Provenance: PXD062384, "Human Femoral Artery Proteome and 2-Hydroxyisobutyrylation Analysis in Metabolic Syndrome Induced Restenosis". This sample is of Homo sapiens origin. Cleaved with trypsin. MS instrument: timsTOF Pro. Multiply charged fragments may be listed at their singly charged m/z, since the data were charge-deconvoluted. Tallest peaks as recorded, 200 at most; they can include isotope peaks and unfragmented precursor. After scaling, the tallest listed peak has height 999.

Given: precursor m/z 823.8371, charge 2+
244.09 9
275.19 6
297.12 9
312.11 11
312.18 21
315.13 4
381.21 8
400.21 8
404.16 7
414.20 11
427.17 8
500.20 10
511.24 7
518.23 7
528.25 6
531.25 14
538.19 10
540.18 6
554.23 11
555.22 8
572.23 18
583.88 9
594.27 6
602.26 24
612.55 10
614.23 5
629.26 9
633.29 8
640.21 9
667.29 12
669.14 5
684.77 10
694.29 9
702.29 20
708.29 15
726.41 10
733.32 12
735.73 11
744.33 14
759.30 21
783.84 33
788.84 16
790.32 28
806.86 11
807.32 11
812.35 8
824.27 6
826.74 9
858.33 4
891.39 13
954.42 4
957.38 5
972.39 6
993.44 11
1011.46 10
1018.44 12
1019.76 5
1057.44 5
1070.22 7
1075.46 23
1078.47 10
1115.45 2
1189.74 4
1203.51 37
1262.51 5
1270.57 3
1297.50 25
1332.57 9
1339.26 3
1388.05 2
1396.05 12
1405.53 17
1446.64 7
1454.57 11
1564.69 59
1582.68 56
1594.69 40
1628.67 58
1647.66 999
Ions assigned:
ion	m/z
y(2)	312.18
y(4)	528.25
y(6)	790.32
y(8)	1018.44
y(9)	1075.46
y(10)	1203.51
y(10)++	602.26
y(11)	1332.57
y(12)++	702.29
b(3)	315.13
b(5)	572.23
b(6)	629.26
b(9)	972.39
y(9)-H2O	1057.44
b(3)-H2O	297.12
b(13)-H2O	1454.57
Matches:
- ENAEQGEVDM(+15.99)ESHR (strong)
Monoisotopic mass: 1645.6638 Da
Precursor error: -2.5 ppm
Bonds covered: 9 of 13
Source protein: CD99 antigen (CD99, P14209)
Residues: 157-170
Taxon: Homo sapiens
Precursor neutral mass: 1645.660 Da
Stretches of unproven order: E1-N2, E7-V8, E11-S12, H13-R14